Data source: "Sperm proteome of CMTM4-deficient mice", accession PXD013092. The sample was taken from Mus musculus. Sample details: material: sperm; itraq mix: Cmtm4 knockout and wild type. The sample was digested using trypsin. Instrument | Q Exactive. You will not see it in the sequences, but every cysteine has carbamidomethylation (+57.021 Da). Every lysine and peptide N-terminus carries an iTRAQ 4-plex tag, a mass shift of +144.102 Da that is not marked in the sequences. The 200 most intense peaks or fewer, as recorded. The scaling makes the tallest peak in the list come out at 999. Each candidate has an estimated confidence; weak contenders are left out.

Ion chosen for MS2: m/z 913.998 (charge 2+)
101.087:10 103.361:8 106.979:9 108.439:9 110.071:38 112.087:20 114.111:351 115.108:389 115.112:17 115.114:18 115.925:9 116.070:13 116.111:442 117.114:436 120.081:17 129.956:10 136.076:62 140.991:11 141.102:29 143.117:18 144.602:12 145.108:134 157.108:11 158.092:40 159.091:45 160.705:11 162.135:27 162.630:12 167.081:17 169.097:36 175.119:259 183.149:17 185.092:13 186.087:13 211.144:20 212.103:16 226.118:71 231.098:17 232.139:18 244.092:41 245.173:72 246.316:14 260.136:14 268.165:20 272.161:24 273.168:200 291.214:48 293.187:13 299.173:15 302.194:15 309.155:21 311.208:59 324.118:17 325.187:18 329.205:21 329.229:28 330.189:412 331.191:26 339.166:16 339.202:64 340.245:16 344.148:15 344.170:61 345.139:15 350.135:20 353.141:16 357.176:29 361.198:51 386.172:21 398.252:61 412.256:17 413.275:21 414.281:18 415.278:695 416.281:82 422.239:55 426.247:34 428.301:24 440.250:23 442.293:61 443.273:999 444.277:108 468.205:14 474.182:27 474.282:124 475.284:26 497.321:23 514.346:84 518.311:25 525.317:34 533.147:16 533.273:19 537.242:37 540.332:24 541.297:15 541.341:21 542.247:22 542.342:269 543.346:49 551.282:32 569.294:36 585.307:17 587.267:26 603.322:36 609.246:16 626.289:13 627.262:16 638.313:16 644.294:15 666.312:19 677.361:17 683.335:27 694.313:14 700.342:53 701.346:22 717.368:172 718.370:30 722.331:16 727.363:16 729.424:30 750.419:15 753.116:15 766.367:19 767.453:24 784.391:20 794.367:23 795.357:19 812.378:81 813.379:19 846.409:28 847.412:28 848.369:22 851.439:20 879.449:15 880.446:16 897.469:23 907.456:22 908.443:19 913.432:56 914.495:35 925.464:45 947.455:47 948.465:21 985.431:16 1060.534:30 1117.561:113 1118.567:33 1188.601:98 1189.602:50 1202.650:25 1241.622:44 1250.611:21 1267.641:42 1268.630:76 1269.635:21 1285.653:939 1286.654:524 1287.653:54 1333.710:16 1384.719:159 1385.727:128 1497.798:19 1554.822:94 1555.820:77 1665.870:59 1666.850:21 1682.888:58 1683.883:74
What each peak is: 175.119 y1+, 361.198 y2+, 474.282 y3+, 603.322 y4+, 717.368 y5+, 846.409 y6+, 947.455 y7+, 1060.534 y8+, 1117.561 y9+, 1188.601 y10+, 1285.653 y11+, 1384.719 y12+, 1497.798 y13+, 1554.822 y14+, 273.168 b1+, 330.189 b2+, 443.273 b3+, 542.342 b4+, 767.453 b7+, 157.108 y1-H2O+, 158.092 y1-NH3+, 344.170 y2-NH3+, 700.342 y5-NH3+, 1267.641 y11-H2O+, 1268.630 y11-NH3+, 426.247 b3-NH3+, 525.317 b4-NH3+, 750.419 b7-NH3+, 245.173 a1+, 302.194 a2+, 415.278 a3+, 514.346 a4+, 141.102 int. PA-CO, 169.097 int. PA, 226.118 int. PAG, 231.098 int. TE, 244.092 int. EN, 268.165 int. VPA, 272.161 int. GLT, 325.187 int. VPAG, 339.166 int. NEL-H2O, 339.202 int. PAGL, 345.139 int. TEN, 357.176 int. NEL, 440.250 int. PAGLT, 474.182 int. TENE, 569.294 int. PAGLTE, 112.087 imm R-NH3, 159.091 imm W, 145.108 intact tag, 114.111 reporter ion, 115.108 reporter ion, 115.112 reporter ion, 115.114 reporter ion, 116.111 reporter ion, 117.114 reporter ion, 331.191 b2+ iso1, 416.281 a3+ iso1, 444.277 b3+ iso1, 475.284 y3+ iso1, 543.346 b4+ iso1, 701.346 y5-NH3+ iso1, 718.370 y5+ iso1, 847.412 y6+ iso1, 948.465 y7+ iso1, 1118.567 y9+ iso1, 1189.602 y10+ iso1, 1269.635 y11-NH3+ iso1, 1286.654 y11+ iso1, 1287.653 y11+ iso2, 1385.727 y12+ iso1, 1555.820 y14+ iso1
Best match: QGIVPAGLTENELWR
Estimated probability: 99%
Elemental formula: C79[13C]3H131N22[15N]O24
Backbone bonds with an ion: 14 of 14
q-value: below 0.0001
Stretches of unproven order: none